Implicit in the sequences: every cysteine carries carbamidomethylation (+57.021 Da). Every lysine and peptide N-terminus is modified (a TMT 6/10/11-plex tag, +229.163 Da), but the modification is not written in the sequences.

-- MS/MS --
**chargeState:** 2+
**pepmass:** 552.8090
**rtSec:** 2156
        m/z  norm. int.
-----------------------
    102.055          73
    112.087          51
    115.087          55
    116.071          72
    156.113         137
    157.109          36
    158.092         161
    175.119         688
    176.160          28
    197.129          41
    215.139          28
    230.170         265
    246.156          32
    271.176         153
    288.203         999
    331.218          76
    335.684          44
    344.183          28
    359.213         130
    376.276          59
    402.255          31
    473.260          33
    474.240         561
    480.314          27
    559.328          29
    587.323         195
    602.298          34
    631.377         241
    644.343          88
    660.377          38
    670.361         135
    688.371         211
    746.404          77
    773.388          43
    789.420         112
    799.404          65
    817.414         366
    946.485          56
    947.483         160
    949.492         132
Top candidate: EDLTEIR - 0.99
Molecular formula: C44[13C]4H82N11[15N]O17
Monoisotopic mass: 1103.6025 Da
Mass error: +0.8 ppm
Matched intensity: 82%
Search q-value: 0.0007
Neutral mass: 1103.603 Da
Order not fixed by the main ion series: none
Peak annotations:
mz,ion
288.203,y2
175.119,y1
474.240,b2
817.414,b5
230.170,tag ion
631.377,y5
688.371,b4
587.323,b3
158.092,y1-NH3
271.176,y2-NH3
670.361,b4-H2O
359.213,b1
789.420,a5
746.404,y6
331.218,a1
102.055,immonium E
799.404,b5-H2O
112.087,immonium R-NH3
197.129,internal-LT-H2O
660.377,a4
157.109,y1-H2O
559.328,a3
344.183,internal-LTE
215.139,internal-LT

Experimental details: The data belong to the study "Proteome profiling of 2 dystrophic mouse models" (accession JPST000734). Organism: Mus musculus. Recorded for this sample: strain: C57BL/6 background; material: tibialis anterior muscle; health: mixed: healthy and Duchenne muscular dystrophy models; time: 16 weeks of age; multiplexed genotypes: wild type, mdx, mdx52 (3 mice each); fraction: IEF fraction 19. The digest was prepared with trypsin. MS instrument: Q Exactive | fragmentation: HCD.